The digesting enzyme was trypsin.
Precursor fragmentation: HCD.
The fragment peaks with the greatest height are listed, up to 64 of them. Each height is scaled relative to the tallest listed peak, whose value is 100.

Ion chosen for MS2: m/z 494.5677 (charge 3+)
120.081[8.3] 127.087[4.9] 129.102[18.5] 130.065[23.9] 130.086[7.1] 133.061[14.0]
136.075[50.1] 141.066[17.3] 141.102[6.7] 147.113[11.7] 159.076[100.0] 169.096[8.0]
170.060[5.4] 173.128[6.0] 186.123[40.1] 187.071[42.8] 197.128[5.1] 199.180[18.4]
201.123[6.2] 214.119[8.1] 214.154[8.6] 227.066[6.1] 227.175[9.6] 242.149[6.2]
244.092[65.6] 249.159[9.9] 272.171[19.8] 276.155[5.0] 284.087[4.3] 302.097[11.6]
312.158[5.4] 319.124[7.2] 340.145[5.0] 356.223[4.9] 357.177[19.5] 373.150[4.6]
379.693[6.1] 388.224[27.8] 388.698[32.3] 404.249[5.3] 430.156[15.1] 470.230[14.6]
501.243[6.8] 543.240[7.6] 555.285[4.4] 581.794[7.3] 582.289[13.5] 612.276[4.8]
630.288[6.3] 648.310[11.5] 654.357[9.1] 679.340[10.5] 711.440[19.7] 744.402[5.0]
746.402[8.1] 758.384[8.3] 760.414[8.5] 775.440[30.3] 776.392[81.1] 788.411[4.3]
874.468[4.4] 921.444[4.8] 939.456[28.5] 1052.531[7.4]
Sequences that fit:
1. DADQIYPGW[Dioxidation]KEK (probable)
PTMs: dioxidation on W9
Elemental formula: C66H96N16O23
Calculated mass: 1480.6834 Da
Precursor error: -1.5 ppm
Bond coverage: 9 of 11
Measured neutral mass: 1480.681 Da
Peak annotations: 159.076 -> a2, 776.392 -> y6, 244.092 -> int DQ, 136.075 -> imm. Y, 187.071 -> b2, 388.698 -> y6(2+), 939.456 -> y7, 357.177 -> int DQI, 129.102 -> y1-H2O, 430.156 -> b4, 470.230 -> y7(2+), 582.289 -> y9-NH3(2+), 147.113 -> y1, 302.097 -> b3, 648.310 -> y10(2+), 679.340 -> y5, 214.154 -> int QI-CO, 758.384 -> y6-H2O, 543.240 -> b5, 1052.531 -> y8, 581.794 -> y9-H2O(2+), 130.086 -> y1-NH3, 501.243 -> int PGW[Dioxidation]K, 630.288 -> int PGW[Dioxidation]KE, 242.149 -> int QI, 379.693 -> y6-H2O(2+), 404.249 -> y3, 276.155 -> y2, 921.444 -> y7-H2O, 373.150 -> int PGW[Dioxidation], 284.087 -> b3-H2O